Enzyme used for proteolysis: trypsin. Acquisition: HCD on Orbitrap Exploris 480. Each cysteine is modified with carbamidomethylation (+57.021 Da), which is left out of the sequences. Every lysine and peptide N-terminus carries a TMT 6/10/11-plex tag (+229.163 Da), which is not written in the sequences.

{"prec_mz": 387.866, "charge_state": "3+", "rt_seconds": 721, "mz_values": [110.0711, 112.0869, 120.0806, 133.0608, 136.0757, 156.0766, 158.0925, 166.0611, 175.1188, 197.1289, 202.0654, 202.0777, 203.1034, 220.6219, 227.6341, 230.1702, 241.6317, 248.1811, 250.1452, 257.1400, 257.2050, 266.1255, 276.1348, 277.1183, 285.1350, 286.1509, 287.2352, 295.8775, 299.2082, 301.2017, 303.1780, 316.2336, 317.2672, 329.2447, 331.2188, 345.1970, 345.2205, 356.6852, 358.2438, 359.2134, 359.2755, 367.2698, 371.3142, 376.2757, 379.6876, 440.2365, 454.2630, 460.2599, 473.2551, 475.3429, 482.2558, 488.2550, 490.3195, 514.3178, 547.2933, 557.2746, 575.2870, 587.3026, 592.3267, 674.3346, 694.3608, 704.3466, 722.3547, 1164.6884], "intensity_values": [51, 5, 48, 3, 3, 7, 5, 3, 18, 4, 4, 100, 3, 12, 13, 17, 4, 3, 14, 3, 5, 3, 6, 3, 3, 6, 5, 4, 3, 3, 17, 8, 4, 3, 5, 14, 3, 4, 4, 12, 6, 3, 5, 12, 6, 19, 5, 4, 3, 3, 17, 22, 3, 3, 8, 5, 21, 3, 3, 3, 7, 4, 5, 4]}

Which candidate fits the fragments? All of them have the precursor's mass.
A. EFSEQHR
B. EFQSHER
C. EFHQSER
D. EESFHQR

D. Tally of matched b and y ions: 5 for A, 2 for B, 2 for C and 10 for D.

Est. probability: 0.99
Explained peaks: imm. H (110.07) | imm. R-NH3 (112.09) | imm. F (120.08) | y1-NH3 (158.09) | y1 (175.12) | y3(2+) (220.62) | whole tag (230.17) | internal FH-CO (257.14) | internal HQ (266.13) | internal FH (285.14) | y2-NH3 (286.15) | y2 (303.18) | a1 (331.22) | b1 (359.21) | y3 (440.24) | a2 (460.26) | b2 (488.26) | a3 (547.29) | b3-H2O (557.27) | b3 (575.29) | y4 (587.30) | y5 (674.33) | a4 (694.36) | b4-H2O (704.35) | b4 (722.35)